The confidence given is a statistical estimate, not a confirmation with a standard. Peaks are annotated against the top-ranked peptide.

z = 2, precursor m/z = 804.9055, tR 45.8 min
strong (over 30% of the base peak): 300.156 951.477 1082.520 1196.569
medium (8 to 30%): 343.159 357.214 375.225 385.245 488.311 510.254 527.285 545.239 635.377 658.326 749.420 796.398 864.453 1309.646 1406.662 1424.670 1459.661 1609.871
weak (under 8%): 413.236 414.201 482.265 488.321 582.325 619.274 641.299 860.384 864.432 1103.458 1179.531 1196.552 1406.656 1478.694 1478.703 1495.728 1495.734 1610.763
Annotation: 375.225 y3; 488.311 y4; 635.377 y5; 749.420 y6; 864.453 y7; 951.477 y8; 1082.520 y9; 1196.569 y10; 1309.646 y11; 1424.670 y12; 1495.728 y13; 300.156 b3; 413.236 b4; 527.285 b5; 658.326 b6; 860.384 b8; 357.214 y3-18; 1179.531 y10-17; 1406.662 y12-18; 1478.694 y13-17; 510.254 b5-17; 641.299 b6-17; 385.245 a4; 796.398 precursor-17(2+); 343.159 DIN internal; 414.201 ADIN internal
Shortlist:
1. IADINMSDNFIEVK: 99%
Mods: none; Chemical formula: C70H113N17O24S; Calculated mass: 1607.7865 Da; Precursor error: +6.2 ppm; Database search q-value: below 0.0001

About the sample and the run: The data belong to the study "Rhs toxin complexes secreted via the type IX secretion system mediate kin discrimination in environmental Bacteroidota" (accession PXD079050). Species sampled: Chryseobacterium nematophagum. Recorded for this sample: material: culture supernatant (secreted proteins); time: overnight culture; extract: TCA precipitation. Proteins were proteolysed with trypsin. These spectra were measured on timsTOF HT.